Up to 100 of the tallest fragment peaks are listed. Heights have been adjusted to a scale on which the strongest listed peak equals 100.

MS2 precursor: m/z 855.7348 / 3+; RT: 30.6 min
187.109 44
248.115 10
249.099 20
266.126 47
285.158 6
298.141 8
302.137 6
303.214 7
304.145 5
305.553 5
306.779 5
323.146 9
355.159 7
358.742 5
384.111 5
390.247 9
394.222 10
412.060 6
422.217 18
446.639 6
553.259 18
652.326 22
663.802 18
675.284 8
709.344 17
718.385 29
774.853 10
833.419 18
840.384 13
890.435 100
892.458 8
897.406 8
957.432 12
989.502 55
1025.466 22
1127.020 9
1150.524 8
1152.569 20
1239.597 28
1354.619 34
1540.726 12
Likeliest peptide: HQGVMVGMGQK[+58.0055]DSYVGDEAQSKR (likely)
Marked peaks: y2 (303.214); y3 (390.247); y6 (718.385); y7 (833.419); y8 (890.435); y9 (989.502); y10 (1152.569); y11 (1239.597); y12 (1354.619); y13 (1540.726); y17 2+ (957.432); y21 2+ (1150.524); b2 (266.126); b3 (323.146); b4 (422.217); b5 (553.259); b6 (652.326); b7 (709.344); b8 (840.384); b9 (897.406); b10 (1025.466); b12 2+ (663.802); b2-H2O (248.115); b2-NH3 (249.099); a4 (394.222); internal QGV (285.158); internal K[+58.0055]D (302.137)

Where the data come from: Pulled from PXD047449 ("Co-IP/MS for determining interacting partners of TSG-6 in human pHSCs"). Taxon: Homo sapiens. Sample conditions: material: primary hepatic stellate cells; treatment: recombinant His-tagged TSG-6; time: 2 h; extract: anti-His tag co-immunoprecipitation. Proteolytic enzyme: trypsin. The instrument in this experiment was Orbitrap Fusion; ions were fragmented by HCD.